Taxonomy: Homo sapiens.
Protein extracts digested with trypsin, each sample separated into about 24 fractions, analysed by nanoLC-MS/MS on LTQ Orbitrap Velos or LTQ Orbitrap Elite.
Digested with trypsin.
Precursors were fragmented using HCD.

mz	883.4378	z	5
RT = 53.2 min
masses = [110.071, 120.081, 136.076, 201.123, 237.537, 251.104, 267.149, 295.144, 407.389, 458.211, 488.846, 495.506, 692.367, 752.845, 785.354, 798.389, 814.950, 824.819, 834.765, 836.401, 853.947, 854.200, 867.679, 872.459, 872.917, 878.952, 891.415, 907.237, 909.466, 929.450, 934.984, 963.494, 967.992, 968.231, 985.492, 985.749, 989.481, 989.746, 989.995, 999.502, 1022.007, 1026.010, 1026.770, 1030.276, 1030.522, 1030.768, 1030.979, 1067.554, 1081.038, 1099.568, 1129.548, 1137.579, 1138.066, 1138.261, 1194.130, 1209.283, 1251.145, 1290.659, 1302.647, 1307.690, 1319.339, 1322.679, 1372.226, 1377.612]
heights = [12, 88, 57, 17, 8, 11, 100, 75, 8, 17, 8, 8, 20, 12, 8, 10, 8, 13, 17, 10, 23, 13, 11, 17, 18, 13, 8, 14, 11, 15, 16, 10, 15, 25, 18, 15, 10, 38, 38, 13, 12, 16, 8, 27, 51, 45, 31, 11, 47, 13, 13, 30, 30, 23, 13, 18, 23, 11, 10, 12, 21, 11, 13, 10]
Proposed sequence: FFYSDQNVDSRDPVQLNLLYVQARDDILNGSHPVSFDK as its M+1 isotope - 85%
Matched intensity: 39%
From protein: Talin-1 (TLN1, Q9Y490)
Protein positions: 197-234
Residues the ladder does not order: S4-D9, S10-Q15, V21-H32, P33-K38
Explained peaks: a2 267.15 | Imm-F 120.08 | b2 295.14 | Imm-Y 136.08 | y19^2 1081.04 | y20^2 1137.58 | y22^2 1251.15 | y6 692.37 | b3 458.21 | y21^2 1194.13 | y29^3 1099.57 | y18^2 999.50 | Imm-H 110.07 | y23^2 1307.69